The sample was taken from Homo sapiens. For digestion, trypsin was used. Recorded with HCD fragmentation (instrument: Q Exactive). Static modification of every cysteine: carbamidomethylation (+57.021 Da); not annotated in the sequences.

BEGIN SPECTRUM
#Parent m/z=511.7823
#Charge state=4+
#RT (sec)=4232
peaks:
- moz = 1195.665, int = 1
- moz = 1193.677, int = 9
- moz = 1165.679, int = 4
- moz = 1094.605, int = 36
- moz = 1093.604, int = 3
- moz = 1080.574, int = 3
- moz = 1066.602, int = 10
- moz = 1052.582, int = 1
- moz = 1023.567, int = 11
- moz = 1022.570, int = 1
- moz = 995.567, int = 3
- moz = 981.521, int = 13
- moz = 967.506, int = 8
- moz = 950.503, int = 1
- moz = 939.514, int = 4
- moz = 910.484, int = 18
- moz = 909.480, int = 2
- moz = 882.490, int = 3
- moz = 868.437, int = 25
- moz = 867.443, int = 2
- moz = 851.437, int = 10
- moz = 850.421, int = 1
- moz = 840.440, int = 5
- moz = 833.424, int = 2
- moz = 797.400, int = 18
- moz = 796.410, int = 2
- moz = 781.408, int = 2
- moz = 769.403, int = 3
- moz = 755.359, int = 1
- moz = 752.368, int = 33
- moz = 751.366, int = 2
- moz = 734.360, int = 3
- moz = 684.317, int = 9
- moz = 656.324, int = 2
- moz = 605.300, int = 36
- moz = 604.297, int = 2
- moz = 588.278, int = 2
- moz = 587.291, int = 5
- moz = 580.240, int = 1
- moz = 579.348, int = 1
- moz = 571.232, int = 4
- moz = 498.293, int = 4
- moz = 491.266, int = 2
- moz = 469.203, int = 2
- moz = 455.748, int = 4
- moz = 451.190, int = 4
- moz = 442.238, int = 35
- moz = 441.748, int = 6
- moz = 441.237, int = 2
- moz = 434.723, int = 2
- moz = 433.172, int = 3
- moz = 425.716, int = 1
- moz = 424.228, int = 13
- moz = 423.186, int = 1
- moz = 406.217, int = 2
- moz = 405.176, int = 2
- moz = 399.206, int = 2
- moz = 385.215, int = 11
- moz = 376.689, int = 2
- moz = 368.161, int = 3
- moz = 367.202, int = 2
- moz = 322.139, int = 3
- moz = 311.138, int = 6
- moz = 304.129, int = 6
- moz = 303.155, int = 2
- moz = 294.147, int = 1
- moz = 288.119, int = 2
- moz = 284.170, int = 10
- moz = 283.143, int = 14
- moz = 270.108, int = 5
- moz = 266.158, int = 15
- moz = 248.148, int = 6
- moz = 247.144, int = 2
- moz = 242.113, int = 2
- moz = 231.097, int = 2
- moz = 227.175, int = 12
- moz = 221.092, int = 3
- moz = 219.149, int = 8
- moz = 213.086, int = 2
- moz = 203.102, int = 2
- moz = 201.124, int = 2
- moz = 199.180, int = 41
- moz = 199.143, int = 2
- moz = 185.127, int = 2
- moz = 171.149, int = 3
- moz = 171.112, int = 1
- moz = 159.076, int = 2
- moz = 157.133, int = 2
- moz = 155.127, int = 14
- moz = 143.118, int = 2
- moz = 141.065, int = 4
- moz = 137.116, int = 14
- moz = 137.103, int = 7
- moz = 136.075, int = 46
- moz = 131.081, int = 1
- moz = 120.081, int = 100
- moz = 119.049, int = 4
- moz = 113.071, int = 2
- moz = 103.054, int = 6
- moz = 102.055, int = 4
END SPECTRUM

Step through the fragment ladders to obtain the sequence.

Given a precursor m/z of 511.7823 and a charge of 4+, the neutral mass equals 2043.100 Da.

The y series goes from the C-terminus, and its starting value is water plus a proton (19.018):
y1 155.127: +136.109 = K(+8.01)
y2 284.170: +129.043 = E
y3 385.215: +101.045 = T
y4 442.238: +57.023 = G
y5 605.300: +163.062 = Y
y6 752.368: +147.068 = F
y7 851.437: +99.069 = V
y8 950.503: +99.066 = V
Between the last y ion and the whole peptide (MH+): 1093.60 = a gap of unknown composition

b fragments, read from the N-terminus, starting with one proton (1.007):
b2 227.175: +226.168 = a mass that would fit L/I + L/I
b(n) 797.400: +570.225 = a gap of unknown composition
b(n) 910.484: +113.084 = L/I
b(n) 1023.567: +113.083 = L/I
b(n) 1094.605: +71.038 = A
b(n) 1193.677: +99.072 = V

So far the sequence reads <gap 226.168><gap 570.225>LLAVVFYGTEK[+8.0142], with masses in place of the unread parts. L = Leu or Ile.

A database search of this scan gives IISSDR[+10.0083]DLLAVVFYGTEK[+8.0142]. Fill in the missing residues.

226.168 = II (calculated 226.168)
570.225 = SSDR[+10.0083]D (calculated 570.227)
Peptide mass: 2043.101 Da (calculated).

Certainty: very strong
Annotation: 102.055 = immonium E | 120.081 = immonium F | 131.081 = internal GT-CO | 136.075 = immonium Y | 137.116 = y1-H2O | 141.065 = internal GT-H2O | 143.118 = internal AV-CO | 155.127 = y1 | 157.133 = internal LA-CO | 159.076 = internal GT | 171.112 = internal AV | 171.149 = internal VV-CO | 185.127 = internal LA | 199.143 = internal VV | 199.180 = a2 | 201.124 = internal IS | 203.102 = internal TE-CO | 213.086 = internal TE-H2O | 219.149 = internal VF-CO | 221.092 = internal YG | 227.175 = b2 | 231.097 = internal TE | 247.144 = internal VF | 266.158 = y2-H2O | 270.108 = internal GTE-H2O | 283.143 = internal FY-CO | 284.170 = y2 | 288.119 = internal GTE | 294.147 = y5-H2O²⁺ | 303.155 = y5²⁺ | 304.129 = internal YGT-H2O | 311.138 = internal FY | 322.139 = internal YGT | 367.202 = y3-H2O | 368.161 = internal FYG | 376.689 = y6²⁺ | 385.215 = y3 | 399.206 = b7²⁺ | 424.228 = y4-H2O | 442.238 = y4 | 455.748 = b8²⁺ | 587.291 = y5-H2O | 588.278 = y5-NH3 | 605.300 = y5 | 734.360 = y6-H2O | 752.368 = y6 | 769.403 = a7 | 797.400 = b7 | 833.424 = y7-H2O | 851.437 = y7 | 882.490 = a8 | 909.480 = y16²⁺ | 910.484 = b8 | 950.503 = y8 | 1023.567 = b9 | 1094.605 = b10 | 1165.679 = a11 | 1193.677 = b11